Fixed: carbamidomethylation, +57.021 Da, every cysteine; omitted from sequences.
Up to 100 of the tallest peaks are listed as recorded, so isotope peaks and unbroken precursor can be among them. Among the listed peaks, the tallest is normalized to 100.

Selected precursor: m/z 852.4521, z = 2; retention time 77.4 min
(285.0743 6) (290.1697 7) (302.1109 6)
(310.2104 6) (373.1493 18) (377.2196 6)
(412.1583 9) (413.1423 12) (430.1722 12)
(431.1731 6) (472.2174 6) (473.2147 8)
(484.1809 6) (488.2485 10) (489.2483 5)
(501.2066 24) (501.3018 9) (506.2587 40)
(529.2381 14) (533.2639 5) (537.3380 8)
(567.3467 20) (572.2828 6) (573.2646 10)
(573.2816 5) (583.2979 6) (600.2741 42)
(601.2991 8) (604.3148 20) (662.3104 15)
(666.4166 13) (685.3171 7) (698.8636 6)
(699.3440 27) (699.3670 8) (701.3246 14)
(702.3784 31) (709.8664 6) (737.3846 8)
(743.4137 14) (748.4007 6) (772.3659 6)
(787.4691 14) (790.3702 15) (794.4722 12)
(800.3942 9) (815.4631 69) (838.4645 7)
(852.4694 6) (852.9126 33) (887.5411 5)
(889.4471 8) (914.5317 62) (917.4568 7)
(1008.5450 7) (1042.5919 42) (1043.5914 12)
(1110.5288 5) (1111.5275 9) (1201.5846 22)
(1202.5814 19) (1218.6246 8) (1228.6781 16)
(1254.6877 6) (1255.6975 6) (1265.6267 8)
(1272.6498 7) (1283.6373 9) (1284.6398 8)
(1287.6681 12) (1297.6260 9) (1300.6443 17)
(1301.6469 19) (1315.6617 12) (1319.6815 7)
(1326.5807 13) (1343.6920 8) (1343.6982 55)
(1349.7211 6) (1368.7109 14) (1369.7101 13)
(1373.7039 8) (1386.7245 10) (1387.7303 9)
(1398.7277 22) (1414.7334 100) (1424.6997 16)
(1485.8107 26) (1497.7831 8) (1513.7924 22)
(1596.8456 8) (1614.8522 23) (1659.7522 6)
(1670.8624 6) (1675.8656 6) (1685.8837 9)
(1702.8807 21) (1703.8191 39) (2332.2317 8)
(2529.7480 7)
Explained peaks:
ion	m/z
y3	290.17
int. PVI	310.21
int. WDA	373.15
b3	377.22
int. QWD	430.17
int. QWD iso1	431.17
int. WDAV	472.22
b4-H2O	488.25
b4-H2O iso1	489.25
int. QWDA	501.21
b4	506.26
int. VQWD	529.24
int. PVIVQ	537.34
y6	662.31
b12-H2O²⁺	698.86
b12-NH3²⁺	699.37
b6	702.38
b13-H2O²⁺	748.40
y7-H2O	772.37
a7	787.47
y7	790.37
b7	815.46
y8	889.45
b8	914.53
b9	1042.59
b9 iso1	1043.59
b10	1228.68
b11	1343.70
b12	1414.73
a13	1485.81
b13	1513.79
b14-H2O	1596.85
b14	1614.85
Sequence: TFKEPVIVQWDAVTA (0.99)
Cleavages seen: 11 of 14; Observed mass: 1702.890 Da; Order not shown by the fragments: T1-K3, P5-V6

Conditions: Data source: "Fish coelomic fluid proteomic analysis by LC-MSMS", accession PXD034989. Proteolysis: trypsin. Analysis was carried out on timsTOF Pro.